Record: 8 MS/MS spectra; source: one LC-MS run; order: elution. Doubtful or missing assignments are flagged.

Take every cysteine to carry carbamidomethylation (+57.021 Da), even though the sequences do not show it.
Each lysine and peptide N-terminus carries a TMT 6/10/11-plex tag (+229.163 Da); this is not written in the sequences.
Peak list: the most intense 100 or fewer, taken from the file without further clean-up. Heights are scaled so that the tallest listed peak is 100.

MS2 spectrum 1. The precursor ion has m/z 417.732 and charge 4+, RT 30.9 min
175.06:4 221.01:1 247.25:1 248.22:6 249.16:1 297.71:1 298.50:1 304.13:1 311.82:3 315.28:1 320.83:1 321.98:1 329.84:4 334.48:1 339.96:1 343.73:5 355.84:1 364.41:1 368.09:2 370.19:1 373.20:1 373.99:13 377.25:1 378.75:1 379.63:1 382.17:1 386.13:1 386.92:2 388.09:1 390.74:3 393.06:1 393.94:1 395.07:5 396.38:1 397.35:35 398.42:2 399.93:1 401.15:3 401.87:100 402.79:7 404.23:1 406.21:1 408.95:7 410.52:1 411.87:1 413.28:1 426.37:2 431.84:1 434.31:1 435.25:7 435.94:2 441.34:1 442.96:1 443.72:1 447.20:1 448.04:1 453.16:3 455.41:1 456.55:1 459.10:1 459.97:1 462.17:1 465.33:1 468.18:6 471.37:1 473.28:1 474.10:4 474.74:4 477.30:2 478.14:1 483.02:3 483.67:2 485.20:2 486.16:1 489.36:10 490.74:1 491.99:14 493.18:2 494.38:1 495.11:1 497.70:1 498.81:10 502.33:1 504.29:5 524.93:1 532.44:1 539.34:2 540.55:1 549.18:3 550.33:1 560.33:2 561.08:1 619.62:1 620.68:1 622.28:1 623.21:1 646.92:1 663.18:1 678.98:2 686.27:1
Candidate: unknown

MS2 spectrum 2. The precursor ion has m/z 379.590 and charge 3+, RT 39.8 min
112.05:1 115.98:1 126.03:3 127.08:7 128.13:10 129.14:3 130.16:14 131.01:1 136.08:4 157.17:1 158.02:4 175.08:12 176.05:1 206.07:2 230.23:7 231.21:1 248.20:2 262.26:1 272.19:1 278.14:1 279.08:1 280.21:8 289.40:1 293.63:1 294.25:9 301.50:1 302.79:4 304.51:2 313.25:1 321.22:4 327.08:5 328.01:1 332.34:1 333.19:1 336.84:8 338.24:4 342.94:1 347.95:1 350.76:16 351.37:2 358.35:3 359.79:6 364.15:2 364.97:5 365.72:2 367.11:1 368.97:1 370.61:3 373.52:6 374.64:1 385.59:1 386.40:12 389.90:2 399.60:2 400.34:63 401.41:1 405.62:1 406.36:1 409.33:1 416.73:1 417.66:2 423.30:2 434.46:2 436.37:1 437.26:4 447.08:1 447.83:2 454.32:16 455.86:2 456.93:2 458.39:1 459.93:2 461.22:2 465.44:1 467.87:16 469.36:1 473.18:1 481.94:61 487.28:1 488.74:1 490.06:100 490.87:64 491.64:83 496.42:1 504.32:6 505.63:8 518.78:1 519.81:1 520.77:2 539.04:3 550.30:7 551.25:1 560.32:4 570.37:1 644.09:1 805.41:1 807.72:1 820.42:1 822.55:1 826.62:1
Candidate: no confident match

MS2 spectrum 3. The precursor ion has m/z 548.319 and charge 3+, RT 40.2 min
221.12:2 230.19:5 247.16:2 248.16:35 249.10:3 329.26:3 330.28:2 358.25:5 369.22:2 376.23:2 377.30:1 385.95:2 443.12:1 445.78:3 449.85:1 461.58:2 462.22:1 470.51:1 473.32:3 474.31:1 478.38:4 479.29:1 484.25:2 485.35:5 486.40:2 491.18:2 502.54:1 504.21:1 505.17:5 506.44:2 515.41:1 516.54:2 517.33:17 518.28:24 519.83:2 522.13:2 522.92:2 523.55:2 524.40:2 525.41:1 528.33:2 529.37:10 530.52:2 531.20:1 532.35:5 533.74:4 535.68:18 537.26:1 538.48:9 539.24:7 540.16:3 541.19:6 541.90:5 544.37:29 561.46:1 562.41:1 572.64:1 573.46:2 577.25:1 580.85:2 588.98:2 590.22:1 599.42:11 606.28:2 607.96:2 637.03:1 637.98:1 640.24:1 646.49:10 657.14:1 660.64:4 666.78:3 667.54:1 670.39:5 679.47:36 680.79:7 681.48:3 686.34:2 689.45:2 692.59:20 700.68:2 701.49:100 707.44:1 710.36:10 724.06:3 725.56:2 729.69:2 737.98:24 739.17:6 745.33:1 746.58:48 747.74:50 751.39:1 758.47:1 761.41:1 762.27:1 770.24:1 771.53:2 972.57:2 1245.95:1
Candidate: unassigned

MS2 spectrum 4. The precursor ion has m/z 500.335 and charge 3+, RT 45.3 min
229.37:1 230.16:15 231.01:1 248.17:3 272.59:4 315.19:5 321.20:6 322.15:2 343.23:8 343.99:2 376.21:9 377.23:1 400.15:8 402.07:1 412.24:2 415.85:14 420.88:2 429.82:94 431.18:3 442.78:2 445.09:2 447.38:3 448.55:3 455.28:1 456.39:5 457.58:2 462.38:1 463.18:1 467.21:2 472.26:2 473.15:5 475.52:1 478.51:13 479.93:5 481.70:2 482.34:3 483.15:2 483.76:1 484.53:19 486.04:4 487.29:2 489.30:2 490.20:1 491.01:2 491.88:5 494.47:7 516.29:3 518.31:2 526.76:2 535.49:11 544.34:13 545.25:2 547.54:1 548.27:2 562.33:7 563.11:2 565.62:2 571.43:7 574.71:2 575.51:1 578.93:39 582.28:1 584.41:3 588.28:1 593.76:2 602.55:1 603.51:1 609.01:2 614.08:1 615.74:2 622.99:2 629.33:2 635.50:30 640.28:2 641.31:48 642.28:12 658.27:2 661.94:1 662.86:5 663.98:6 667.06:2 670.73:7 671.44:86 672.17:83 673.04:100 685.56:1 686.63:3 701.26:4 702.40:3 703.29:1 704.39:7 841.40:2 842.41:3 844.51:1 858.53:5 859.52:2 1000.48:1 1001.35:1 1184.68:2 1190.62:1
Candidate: LSAKPPAK
Probability correct: 80%
Ion assignments:
- b4++, 429.82
- y4, 641.31
- y7++, 578.93
- y3, 544.34
- b5++, 478.51
- y4 isotope, 642.28
- y6++, 535.49
- y1, 376.21
- b1, 343.23
- b7++, 562.33
- y4++, 321.20
- a1, 315.19
- b4, 858.53
- y3++, 272.59
- y2, 447.38
- y3 isotope, 545.25
- b4 isotope, 859.52
- y1 isotope, 377.23

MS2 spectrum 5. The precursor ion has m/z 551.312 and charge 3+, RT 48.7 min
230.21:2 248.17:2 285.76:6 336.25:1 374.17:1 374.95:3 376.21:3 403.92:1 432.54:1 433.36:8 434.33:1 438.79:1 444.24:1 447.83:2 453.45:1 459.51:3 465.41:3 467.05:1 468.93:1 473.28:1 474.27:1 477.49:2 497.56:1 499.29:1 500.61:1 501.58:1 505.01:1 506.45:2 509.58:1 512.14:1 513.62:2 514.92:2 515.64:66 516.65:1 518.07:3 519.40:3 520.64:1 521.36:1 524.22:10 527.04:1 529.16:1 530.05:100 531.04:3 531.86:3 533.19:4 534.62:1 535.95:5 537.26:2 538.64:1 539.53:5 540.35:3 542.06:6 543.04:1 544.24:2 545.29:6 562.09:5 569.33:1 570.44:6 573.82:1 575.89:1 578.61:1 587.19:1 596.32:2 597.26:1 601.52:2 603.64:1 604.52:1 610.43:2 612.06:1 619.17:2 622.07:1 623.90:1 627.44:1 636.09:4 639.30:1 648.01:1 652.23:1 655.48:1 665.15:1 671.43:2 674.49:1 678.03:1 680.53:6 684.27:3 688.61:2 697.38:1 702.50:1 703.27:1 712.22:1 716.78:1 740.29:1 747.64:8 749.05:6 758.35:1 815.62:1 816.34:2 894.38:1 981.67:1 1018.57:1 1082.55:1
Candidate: LYLQM[Oxidation]STHGK
Probability correct: 90%
Ion assignments:
- y2, 433.36
- b4, 747.64
- y3, 570.44
- b7++, 542.06
- y3++, 285.76
- y1, 376.21
- b8++, 610.43
- b5++, 447.83
- b2, 506.45
- y2 isotope, 434.33

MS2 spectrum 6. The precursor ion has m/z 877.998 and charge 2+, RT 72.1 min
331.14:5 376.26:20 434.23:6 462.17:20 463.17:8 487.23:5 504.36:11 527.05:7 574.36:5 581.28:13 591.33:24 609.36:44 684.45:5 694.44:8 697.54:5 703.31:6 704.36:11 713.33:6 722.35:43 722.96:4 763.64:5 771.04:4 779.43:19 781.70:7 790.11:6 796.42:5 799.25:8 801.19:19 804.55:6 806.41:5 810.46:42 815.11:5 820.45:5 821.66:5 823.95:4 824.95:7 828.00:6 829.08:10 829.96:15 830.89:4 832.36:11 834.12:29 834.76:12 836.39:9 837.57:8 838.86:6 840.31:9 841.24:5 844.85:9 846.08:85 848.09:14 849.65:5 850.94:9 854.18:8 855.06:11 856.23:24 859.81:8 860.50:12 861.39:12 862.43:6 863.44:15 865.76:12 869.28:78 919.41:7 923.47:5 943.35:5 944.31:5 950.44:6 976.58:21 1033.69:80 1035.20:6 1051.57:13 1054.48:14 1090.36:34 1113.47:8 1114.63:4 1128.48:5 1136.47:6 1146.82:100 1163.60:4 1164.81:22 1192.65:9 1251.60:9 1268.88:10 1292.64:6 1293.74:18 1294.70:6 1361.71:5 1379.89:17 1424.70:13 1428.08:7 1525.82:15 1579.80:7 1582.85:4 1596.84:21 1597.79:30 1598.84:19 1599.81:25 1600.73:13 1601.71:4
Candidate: TMFIGGSQLSQK
Probability correct: 99%
Ion assignments:
- y9, 1146.82
- y8, 1033.69
- p-H2O++, 869.28
- b3, 609.36
- b4, 722.35
- y3 or b3-H2O, 591.33
- b9, 1164.81
- y7, 976.58
- b2, 462.17
- y1, 376.26
- b5, 779.43
- y10, 1293.74
- b11, 1379.89
- y11, 1424.70
- a3, 581.28
- b8, 1051.57
- y4 or b4-H2O, 704.36
- y5, 832.36
- y2, 504.36
- b10, 1251.60
- b6, 836.39
- b2 isotope, 463.17
- a4, 694.44
- y6, 919.41
- y10 isotope, 1294.70
- a2, 434.23
- b1, 331.14
- b7, 923.47
- y2-NH3, 487.23
- b11-H2O, 1361.71

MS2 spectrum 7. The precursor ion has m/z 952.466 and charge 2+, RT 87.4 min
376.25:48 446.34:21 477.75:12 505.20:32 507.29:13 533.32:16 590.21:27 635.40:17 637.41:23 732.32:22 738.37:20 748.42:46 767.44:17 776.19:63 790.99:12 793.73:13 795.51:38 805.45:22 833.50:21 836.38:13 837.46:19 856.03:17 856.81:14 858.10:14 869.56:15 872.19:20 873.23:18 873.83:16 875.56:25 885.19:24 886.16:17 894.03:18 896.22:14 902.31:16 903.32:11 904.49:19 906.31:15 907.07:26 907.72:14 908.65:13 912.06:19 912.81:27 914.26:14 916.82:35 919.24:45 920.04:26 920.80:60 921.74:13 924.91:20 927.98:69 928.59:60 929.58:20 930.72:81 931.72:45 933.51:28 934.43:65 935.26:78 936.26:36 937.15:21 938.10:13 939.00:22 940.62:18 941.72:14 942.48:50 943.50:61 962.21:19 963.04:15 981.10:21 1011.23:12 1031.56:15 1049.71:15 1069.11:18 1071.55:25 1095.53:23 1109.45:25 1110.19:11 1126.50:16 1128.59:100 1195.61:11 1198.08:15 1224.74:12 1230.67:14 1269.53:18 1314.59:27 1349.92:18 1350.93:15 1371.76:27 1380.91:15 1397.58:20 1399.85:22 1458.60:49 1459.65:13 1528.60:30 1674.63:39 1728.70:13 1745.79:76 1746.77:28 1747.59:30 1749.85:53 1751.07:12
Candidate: SESGWWFCQMK
Probability correct: 99%
Ion assignments:
- y6, 1128.59
- b5, 776.19
- p-H2O++, 943.50
- y5, 942.48
- y9, 1458.60
- y1, 376.25
- y4, 795.51
- a3, 505.20
- b10, 1528.60
- b4, 590.21
- y7, 1314.59
- y8, 1371.76
- b7, 1109.45
- b2, 446.34
- b9, 1397.58
- b8, 1269.53
- y3, 635.40
- b3, 533.32
- y2, 507.29
- y9 isotope, 1459.65

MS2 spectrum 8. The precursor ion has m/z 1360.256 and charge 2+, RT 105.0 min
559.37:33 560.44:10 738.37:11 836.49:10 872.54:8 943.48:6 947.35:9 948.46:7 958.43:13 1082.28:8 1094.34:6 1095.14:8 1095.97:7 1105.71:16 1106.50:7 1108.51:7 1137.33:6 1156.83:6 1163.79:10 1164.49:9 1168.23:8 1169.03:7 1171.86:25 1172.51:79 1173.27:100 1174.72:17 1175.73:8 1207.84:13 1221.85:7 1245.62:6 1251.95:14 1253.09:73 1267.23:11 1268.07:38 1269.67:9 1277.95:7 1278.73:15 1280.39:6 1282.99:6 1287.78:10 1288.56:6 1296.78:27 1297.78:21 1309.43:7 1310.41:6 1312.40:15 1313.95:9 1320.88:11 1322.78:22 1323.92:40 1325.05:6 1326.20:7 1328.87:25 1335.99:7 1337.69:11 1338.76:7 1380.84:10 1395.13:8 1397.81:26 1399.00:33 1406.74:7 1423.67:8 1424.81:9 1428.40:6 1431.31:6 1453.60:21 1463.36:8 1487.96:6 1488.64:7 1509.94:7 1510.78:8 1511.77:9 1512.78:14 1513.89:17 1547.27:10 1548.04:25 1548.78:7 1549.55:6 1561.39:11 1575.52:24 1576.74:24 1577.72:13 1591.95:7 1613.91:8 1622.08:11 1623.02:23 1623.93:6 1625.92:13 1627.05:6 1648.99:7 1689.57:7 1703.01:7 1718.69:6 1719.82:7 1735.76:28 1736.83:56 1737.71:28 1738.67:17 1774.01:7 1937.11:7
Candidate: ITDPQYFLDTPQQAAAILQK
Probability correct: 90%
Ion assignments:
- b3, 559.37
- y10, 1296.78
- y11, 1397.81
- b9, 1322.78
- y10 isotope, 1297.78
- y12, 1512.78
- b8, 1207.84
- y13, 1625.92
- b3 isotope, 560.44
- y11-NH3, 1380.84
- b10 isotope, 1424.81
- b6, 947.35
- b10, 1423.67
- y6, 872.54
- b10-NH3, 1406.74
- b6 isotope, 948.46
- b12, 1648.99
- y13 isotope, 1627.05
- y7, 943.48

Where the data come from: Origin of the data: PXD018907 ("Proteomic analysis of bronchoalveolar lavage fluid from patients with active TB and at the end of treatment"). Species sampled: Homo sapiens. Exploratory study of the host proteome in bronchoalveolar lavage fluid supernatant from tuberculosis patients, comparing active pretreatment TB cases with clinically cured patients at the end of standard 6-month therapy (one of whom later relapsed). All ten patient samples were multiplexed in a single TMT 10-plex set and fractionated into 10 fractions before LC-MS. Sample conditions: material: bronchoalveolar lavage fluid supernatant; mixed groups: active TB pretreatment and end of treatment in one TMT set; extract: albumin and IgG depleted, C18 StageTip fractionated peptides; fraction: fraction 8. enzyme=trypsin. Mass spectrometer: Orbitrap Fusion Lumos. Fragmentation method: CID. Fragments were measured at unit resolution, so match them within 0.5 m/z.